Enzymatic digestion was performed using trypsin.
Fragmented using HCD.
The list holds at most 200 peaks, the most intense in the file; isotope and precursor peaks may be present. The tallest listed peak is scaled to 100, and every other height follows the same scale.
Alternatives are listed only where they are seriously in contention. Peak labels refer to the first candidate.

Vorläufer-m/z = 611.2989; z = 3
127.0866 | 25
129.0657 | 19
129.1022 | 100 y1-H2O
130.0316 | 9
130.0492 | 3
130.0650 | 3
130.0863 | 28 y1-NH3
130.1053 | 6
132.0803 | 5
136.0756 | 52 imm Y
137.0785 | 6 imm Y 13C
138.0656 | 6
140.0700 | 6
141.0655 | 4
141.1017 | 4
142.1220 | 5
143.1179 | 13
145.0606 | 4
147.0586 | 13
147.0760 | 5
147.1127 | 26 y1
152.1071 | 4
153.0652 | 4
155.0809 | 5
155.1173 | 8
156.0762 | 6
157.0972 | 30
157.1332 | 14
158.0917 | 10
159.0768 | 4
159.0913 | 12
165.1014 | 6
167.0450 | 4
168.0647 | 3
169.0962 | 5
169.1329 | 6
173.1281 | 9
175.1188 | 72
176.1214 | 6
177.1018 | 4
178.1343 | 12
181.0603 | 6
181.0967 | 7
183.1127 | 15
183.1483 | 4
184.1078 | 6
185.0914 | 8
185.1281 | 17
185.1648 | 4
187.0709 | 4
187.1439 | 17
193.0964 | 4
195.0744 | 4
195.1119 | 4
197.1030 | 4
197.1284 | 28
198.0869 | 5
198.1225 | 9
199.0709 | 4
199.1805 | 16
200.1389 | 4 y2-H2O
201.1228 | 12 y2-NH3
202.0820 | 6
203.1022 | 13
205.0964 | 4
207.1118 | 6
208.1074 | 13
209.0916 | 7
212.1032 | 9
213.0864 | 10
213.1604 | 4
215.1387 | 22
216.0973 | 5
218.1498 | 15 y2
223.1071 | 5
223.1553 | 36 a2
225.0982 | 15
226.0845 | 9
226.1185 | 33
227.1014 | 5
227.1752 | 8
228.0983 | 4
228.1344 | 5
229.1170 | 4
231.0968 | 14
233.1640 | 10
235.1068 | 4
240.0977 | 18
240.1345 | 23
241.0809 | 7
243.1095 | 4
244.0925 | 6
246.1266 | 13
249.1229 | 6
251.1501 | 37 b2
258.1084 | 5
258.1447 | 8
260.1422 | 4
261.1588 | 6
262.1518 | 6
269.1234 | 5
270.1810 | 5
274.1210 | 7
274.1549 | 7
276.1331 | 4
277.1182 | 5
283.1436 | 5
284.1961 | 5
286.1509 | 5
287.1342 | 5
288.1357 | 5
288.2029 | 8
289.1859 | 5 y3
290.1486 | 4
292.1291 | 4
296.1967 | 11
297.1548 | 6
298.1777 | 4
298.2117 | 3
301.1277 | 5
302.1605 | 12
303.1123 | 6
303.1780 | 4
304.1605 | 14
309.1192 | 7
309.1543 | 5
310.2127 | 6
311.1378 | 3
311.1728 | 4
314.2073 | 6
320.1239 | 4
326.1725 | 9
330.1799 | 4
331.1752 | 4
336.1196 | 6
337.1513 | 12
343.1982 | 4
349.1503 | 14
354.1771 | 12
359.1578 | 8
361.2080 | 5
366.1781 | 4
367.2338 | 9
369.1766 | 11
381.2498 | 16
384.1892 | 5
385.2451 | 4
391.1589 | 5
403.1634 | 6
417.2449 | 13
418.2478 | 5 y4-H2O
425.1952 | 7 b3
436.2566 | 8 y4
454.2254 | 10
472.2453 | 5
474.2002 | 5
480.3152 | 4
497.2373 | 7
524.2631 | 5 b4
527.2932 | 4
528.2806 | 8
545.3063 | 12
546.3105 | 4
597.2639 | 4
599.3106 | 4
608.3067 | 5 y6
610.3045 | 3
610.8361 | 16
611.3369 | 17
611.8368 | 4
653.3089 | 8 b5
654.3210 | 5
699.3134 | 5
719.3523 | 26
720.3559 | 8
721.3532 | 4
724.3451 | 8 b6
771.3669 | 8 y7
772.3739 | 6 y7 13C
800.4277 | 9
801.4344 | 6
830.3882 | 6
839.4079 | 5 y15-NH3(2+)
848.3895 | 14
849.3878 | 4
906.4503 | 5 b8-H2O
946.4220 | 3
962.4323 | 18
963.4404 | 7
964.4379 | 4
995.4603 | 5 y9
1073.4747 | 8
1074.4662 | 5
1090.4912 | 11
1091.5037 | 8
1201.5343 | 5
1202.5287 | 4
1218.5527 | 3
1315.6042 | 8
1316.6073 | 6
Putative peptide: HLC[+71.0371]VEAISHYGDFAAK, more likely than not